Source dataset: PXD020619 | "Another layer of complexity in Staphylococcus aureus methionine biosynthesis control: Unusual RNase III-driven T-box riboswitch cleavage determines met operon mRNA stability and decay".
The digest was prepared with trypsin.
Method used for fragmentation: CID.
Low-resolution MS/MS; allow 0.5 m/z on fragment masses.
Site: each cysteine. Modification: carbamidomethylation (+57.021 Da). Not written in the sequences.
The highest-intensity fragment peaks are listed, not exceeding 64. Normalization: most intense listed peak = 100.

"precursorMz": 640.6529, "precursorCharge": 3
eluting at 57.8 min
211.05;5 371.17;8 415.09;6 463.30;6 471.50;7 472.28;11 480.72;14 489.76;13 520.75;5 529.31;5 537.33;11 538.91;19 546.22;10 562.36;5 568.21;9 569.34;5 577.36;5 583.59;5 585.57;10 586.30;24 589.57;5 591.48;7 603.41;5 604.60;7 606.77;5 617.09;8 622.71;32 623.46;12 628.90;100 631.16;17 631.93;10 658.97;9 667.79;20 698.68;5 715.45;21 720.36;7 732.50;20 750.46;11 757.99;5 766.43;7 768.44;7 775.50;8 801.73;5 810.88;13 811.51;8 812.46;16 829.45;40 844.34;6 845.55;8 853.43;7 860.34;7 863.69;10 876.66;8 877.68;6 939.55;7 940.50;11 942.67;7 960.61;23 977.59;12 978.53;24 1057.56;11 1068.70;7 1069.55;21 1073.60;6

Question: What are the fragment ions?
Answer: [(371.17, "y3"), (472.28, "y4"), (586.30, "y5"), (715.45, "y6"), (829.45, "y7"), (1057.56, "y9"), (529.31, "y9²⁺"), (750.46, "b7"), (978.53, "b9"), (489.76, "b9²⁺"), (546.22, "b10²⁺"), (603.41, "b11²⁺"), (667.79, "b12²⁺"), (775.50, "b14²⁺"), (812.46, "y7-NH3"), (732.50, "b7-H2O"), (845.55, "b8-H2O"), (960.61, "b9-H2O"), (1073.60, "b10-H2O"), (537.33, "b10-H2O²⁺"), (658.97, "b12-H2O²⁺"), (766.43, "b14-H2O²⁺"), (810.88, "y14²⁺ or b15²⁺")]

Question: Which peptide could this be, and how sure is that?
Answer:
- EAVK[+8.0142]DAQLDINENTADR[+10.0083]	confident, 99%

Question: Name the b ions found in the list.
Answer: b7, b9, b10, b11, b12 and b14.

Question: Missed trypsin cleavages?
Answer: None.